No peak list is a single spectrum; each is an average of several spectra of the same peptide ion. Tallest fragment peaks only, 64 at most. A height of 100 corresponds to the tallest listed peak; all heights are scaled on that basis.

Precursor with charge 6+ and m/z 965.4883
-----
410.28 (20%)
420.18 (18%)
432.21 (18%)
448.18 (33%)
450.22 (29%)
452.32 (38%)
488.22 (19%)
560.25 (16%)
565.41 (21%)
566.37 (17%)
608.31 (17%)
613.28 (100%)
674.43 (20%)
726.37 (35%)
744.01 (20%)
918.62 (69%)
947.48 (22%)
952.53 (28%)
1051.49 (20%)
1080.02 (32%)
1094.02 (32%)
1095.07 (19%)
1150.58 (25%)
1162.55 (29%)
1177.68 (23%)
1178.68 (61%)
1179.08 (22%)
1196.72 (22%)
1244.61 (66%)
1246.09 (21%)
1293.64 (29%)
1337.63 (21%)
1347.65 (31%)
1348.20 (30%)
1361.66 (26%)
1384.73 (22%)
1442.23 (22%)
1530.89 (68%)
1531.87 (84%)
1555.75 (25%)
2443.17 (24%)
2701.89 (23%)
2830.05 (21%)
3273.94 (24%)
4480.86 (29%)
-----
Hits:
1. DIQMTQSPSTLSASVGDRVTITC(cam)SASSRVGYMHWYQQKPGKAPKLLIYDTSK (60%)
Peaks accounted for:
410.28: int. APKL
420.18: int. YQQ
432.21: y4-H2O
448.18: int. MTQS
450.22: y4
452.32: int. PKLL
488.22: b4
565.41: int. PKLLI
613.28: y5
726.37: y6
952.53: y8
1177.68: y10
1347.65: b26(2+)
1348.20: y22(2+)
1530.89: y14

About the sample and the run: The technique used to fragment the peptides was HCD.